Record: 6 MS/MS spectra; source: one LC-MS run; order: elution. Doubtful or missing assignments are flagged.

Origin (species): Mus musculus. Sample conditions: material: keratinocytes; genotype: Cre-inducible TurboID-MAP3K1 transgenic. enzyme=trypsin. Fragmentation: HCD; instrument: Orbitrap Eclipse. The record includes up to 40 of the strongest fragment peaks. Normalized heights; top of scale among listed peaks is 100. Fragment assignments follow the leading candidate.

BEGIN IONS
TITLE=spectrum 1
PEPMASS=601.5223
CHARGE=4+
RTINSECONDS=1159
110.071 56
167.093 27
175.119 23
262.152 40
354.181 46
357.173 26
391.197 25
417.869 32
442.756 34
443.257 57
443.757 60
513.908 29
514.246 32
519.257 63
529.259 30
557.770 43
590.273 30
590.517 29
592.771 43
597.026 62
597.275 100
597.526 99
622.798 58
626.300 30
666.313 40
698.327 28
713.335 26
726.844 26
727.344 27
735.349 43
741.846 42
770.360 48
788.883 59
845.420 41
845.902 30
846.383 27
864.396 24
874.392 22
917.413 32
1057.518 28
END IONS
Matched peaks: 175.119 is y_1 +R | 262.152 is y_2 +S | 391.197 is y_3 +E | 519.257 is y_4 +Q | 713.335 is y_6 +GH | 357.173 is y_6++ | 1057.518 is y_10 | 529.259 is y_10++ | 626.300 is y_11++ +H[+57.0215] | 417.869 is y_11+++ | 698.327 is y_13++ +SG | 726.844 is y_14++ +G | 770.360 is y_15++ +S | 513.908 is y_15+++ | 735.349 is b_7 | 864.396 is b_8 +E | 874.392 is b_18++ | 846.383 is b_8-H2O | 597.026 is prec-H2O++++ | 597.275 is prec-NH3++++ | 110.071 is H immonium | 514.246 is y_15+++ isotope | 597.526 is prec-NH3++++ isotope | 727.344 is y_14++ isotope
Best match: SSSRGPYESGSGH[+57.0215]SSGLGHQESR
Confidence: low
Runners-up: SSSRGPYESGSGHSSGLGH[+57.0215]QESR, very low
Positional isomers that this scan does not fully resolve.

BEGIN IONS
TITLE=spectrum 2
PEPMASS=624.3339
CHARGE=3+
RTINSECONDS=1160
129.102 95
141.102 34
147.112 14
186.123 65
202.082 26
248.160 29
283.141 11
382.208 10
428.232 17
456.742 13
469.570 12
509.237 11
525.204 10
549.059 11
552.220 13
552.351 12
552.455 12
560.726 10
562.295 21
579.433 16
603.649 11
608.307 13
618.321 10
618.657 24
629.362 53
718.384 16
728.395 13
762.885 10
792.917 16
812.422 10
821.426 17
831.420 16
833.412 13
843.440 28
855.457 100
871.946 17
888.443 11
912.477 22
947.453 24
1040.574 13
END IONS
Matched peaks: 147.112 is y_1 +K | 248.160 is y_2 +T | 629.362 is y_6 | 855.457 is y_8 +PE | 428.232 is y_8++ | 1040.574 is y_10 +GK | 728.395 is y_15++ | 792.917 is y_16++ +E | 843.440 is y_17++ +T | 831.420 is b_8 | 888.443 is b_9 +G | 762.885 is b_15++ | 812.422 is b_16++ +V | 129.102 is y_1-H2O | 618.657 is prec-NH3+++ | 186.123 is int. GK | 283.141 is int. PNA | 382.208 is int. PNAV | 509.237 is int. PEPNA | 608.307 is int. PEPNAV
Best match: K[+57.0215]TEAATTAGKPEPNAVTK
Confidence: very low
Runners-up: KTE[+57.0215]AATTAGKPEPNAVTK, very low; [+57.0215]-KTEAATTAGKPEPNAVTK, very low
Positional isomers that this scan does not fully resolve.

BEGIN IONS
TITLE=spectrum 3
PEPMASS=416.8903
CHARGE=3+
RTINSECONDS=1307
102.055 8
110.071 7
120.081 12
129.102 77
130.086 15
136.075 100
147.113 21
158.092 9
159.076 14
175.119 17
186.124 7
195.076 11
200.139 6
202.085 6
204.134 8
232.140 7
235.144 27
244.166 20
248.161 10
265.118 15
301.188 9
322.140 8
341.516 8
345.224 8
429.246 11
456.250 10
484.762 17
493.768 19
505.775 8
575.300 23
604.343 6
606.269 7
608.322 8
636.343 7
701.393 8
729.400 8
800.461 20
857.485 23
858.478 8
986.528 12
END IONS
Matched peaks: 147.113 is y_1 +K | 248.161 is y_2 +T | 800.461 is y_6 | 857.485 is y_7 +G | 429.246 is y_7++ | 986.528 is y_8 +E | 493.768 is y_8++ | 575.300 is y_9++ +Y | 129.102 is y_1-H2O | 130.086 is y_1-NH3 | 484.762 is y_8-H2O++ | 235.144 is a_2 | 102.055 is E immonium | 136.075 is Y immonium
Best match: VYEGE[+57.0215]RPLTK
Confidence: medium
Runners-up: none close

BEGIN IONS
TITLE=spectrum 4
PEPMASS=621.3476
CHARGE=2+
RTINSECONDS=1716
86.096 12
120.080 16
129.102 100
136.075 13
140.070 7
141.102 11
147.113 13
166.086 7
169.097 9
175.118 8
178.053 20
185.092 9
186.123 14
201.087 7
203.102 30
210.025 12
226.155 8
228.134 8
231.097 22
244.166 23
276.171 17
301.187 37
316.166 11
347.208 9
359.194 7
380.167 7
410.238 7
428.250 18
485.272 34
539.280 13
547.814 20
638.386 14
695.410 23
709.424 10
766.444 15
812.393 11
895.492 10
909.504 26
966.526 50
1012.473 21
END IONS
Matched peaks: 147.113 is y_1 +K | 244.166 is y_2 +P | 428.250 is y_4 +PS | 638.386 is y_6 +PL | 709.424 is y_7 +A | 895.492 is y_8 +E[+57.0215] | 966.526 is y_9 +A | 547.814 is y_10++ +K | 276.171 is b_2 +FK | 347.208 is b_3 +A | 129.102 is y_1-H2O | 226.155 is y_2-H2O | 410.238 is y_4-H2O | 86.096 is L/I immonium | 120.080 is F immonium
Best match: FKAE[+57.0215]APLPSPK
Confidence: medium
Runners-up: none close

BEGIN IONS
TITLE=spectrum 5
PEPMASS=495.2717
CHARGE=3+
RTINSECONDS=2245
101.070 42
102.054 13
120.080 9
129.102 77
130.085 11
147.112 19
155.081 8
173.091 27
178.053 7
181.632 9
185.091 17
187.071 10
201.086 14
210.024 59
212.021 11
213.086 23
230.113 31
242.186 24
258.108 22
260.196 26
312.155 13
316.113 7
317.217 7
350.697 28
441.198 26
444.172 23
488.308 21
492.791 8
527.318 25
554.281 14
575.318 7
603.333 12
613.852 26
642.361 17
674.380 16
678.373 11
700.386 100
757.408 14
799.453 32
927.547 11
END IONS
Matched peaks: 147.112 is y_1 +K | 260.196 is y_2 +L | 488.308 is y_4 +VE | 603.333 is y_5 +D | 700.386 is y_6 +P | 350.697 is y_6++ | 799.453 is y_7 +V | 927.547 is y_8 +K | 613.852 is y_10++ +E[+57.0215]I | 642.361 is y_11++ +G | 201.086 is b_2 +AE | 258.108 is b_3 +G | 444.172 is b_4 +E[+57.0215] | 129.102 is y_1-H2O | 130.085 is y_1-NH3 | 242.186 is y_2-H2O | 173.091 is a_2 | 230.113 is a_3 | 185.091 is int. PD-CO | 187.071 is int. EG | 213.086 is int. PD | 312.155 is int. VPD | 441.198 is int. PDVE | 527.318 is int. E[+57.0215]IKV | 554.281 is int. PDVEL | 102.054 is E immonium
Best match: AEGE[+57.0215]IKVPDVELK
Confidence: low
Runners-up: [+57.0215]-AEGEIKVPDVELK, very low
Positional isomers that this scan does not fully resolve.

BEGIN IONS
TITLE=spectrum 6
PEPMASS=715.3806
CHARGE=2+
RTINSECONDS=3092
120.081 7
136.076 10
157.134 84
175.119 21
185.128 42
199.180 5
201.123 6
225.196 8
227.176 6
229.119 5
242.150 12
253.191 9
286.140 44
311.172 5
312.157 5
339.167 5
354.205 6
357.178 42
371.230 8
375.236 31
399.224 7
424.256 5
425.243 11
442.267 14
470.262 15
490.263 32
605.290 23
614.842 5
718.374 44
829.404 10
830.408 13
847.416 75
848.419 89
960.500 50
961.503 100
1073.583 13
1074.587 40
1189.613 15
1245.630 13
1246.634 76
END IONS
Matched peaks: 175.119 is y_1 +R | 605.290 is y_5 | 718.374 is y_6 +L | 847.416 is y_7 +E | 960.500 is y_8 +L | 1245.630 is y_10 +EK[+27.9949] | 185.128 is b_2 +LA | 470.262 is b_4 +EK[+27.9949] | 829.404 is y_7-H2O | 157.134 is a_2 | 442.267 is a_4 | 339.167 is int. AEK[+27.9949]-H2O | 357.178 is int. AEK[+27.9949] | 399.224 is int. EK[+27.9949]L
Best match: LAEK[+27.9949]LELEATER
Confidence: very low
Runners-up: LAEK[+27.9949]ELLEATER, very low
Two adjacent residues could be the other way round.